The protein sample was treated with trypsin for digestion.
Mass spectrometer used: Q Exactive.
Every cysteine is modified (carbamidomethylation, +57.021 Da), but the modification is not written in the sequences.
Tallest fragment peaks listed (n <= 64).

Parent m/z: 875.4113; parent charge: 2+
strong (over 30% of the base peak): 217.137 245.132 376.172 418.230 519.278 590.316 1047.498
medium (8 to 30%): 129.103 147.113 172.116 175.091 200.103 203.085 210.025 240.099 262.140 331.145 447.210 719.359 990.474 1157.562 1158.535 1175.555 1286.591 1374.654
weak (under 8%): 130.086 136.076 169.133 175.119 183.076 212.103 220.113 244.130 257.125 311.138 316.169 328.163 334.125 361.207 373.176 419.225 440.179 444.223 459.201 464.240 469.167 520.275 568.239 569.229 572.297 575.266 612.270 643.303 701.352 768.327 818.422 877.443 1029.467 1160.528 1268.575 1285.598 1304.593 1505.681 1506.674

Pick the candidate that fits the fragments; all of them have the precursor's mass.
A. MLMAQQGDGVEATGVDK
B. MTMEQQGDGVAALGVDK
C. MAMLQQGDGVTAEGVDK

A, namely MLMAQQGDGVEATGVDK. Matched b and y ions by option: 17 for A, 4 for B and 13 for C.

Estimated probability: 0.99
Assigned peaks:
y1 147.113
y2 262.140
y3 361.207
y4 418.230
y5 519.278
y6 590.316
y7 719.359
y8 818.422
y10 990.474
y11 1047.498
y12 1175.555
y14 1374.654
y15 1505.681
b2 245.132
b3 376.172
b4 447.210
b5 575.266
y1-H2O 129.103
y1-NH3 130.086
y2-H2O 244.130
y7-H2O 701.352
y12-NH3 1158.535
y13-H2O 1285.598
y13-NH3 1286.591
y13-H2O²⁺ 643.303
a2 217.137
int(MA-CO) 175.091
int(AQ) 200.103
int(MA) 203.085
int(QQ) 257.125
int(LMA) 316.169
int(AQQ) 328.163
int(MAQ) 331.145
int(MAQQ) 459.201
y15 M+1 1506.674